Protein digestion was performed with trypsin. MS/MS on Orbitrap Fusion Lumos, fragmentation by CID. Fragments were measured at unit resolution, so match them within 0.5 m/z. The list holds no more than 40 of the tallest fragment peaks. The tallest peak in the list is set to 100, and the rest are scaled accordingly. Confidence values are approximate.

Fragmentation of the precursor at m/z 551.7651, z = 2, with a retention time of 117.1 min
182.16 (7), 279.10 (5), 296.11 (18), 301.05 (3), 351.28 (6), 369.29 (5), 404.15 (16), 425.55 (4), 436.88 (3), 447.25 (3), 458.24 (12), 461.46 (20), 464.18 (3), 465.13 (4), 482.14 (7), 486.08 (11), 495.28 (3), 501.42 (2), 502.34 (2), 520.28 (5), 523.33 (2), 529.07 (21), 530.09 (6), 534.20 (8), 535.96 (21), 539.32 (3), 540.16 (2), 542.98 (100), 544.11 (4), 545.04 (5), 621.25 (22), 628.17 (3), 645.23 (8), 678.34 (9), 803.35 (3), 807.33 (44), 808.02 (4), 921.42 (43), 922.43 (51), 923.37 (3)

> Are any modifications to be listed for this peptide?
Yes, specifically a TMT 6/10/11-plex tag on the N-terminus.

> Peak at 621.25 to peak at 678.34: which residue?
Peak-to-peak difference 57.09; matches glycine (G), residue mass 57.02.

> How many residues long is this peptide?
Number of residues: 7.

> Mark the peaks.
y1 = 182.16; y2 = 296.11; y4 = 482.14; y5 = 645.23; b2 = 458.24; b3 = 621.25; b4 = 678.34; b5 = 807.33; b6 = 921.42; y2-NH3 = 279.10; y4-H2O = 464.18; y4-NH3 = 465.13; y5-NH3 = 628.17; prec-H2O++ = 542.98

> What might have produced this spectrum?
[+229.1629]-EVYGENY
Conf.: confident, 99%

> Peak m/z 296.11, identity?
The signal at m/z 296.11 corresponds to y2, namely the last 2 residues (NY), charge 1+.

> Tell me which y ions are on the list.
y1, y2, y4 and y5.

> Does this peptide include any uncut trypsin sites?
There are none.